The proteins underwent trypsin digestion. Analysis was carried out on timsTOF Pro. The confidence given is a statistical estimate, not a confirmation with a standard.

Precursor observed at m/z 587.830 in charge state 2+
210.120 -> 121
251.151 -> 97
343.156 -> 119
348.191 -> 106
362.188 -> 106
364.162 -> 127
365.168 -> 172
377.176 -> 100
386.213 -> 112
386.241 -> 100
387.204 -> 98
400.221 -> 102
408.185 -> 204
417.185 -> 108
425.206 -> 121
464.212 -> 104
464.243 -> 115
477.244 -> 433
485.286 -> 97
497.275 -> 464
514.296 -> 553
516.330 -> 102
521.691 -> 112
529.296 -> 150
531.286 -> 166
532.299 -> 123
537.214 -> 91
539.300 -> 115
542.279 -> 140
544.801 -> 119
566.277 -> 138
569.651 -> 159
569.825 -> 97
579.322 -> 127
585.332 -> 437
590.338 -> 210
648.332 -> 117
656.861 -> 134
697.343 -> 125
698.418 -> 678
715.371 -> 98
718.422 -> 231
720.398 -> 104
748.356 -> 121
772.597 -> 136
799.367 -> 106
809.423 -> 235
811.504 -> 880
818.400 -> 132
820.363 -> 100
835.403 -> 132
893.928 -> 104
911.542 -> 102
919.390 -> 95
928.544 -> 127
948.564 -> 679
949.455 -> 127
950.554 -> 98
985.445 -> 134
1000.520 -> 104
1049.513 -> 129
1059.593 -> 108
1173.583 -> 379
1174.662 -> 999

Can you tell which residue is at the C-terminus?
R (arginine).

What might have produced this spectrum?
- PEHIIAPIER (confidence 0.99)

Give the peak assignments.
1174.662 = precursor, 811.504 = y7, 948.564 = y8, 698.418 = y6, 514.296 = y4, 497.275 = y4-17, 585.332 = y5, 477.244 = b4, 590.338 = b5, 364.162 = b3, 579.322 = precursor-17^2, 539.300 = y9^2, 1059.593 = y9-18, 400.221 = y3-17